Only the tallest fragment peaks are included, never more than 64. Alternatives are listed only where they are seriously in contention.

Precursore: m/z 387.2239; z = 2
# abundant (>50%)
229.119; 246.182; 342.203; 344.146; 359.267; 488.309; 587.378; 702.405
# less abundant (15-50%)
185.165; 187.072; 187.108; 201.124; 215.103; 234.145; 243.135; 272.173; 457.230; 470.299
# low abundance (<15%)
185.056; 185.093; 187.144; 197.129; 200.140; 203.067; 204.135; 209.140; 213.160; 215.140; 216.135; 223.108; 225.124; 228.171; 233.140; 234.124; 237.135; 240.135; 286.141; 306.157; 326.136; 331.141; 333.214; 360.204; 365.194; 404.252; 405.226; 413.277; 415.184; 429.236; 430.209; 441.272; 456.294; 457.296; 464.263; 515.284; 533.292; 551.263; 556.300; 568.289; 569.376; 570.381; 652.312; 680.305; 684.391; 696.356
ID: ADVELVK 0.99
Modified residues: none
Molecular formula: C34H60N8O12
Calculated monoisotopic mass: 772.4331 Da
Error: +0.2 ppm
Matched intensity: 76%
Backbone bonds with an ion: 5 of 6
From protein: Threonine synthase (THR4, P16120)
Residues: 496-502
Organism: Saccharomyces cerevisiae
Neutral mass: 772.433 Da
Residues whose order the peaks leave open: V6-K7
Fragment ions: 185.165 LV-CO internal; 187.072 b2; 187.108 DV-CO internal; 201.124 VE-CO internal; 213.160 LV internal; 215.103 DV internal; 215.140 EL-CO internal; 225.124 EL-H2O internal; 228.171 y2-H2O; 229.119 VE internal; 243.135 EL internal; 246.182 y2; 286.141 b3; 326.136 DVE-H2O internal; 342.203 VEL internal; 344.146 DVE internal; 359.267 y3; 415.184 b4; 441.272 VELV internal; 457.230 DVEL internal; 470.299 y4-H2O; 488.309 y4; 587.378 y5; 684.391 y6-H2O; 702.405 y6

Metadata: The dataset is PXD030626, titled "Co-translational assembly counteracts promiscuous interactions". Sample from Saccharomyces cerevisiae. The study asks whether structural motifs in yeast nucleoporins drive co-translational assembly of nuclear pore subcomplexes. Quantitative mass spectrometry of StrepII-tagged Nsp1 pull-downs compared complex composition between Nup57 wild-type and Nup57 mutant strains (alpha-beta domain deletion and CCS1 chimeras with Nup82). Sample details: material: affinity pull-down eluate. Proteins were proteolysed with trypsin. Data were collected on Orbitrap Fusion Lumos. Charge deconvolution was applied to those fragments whose charge was readable.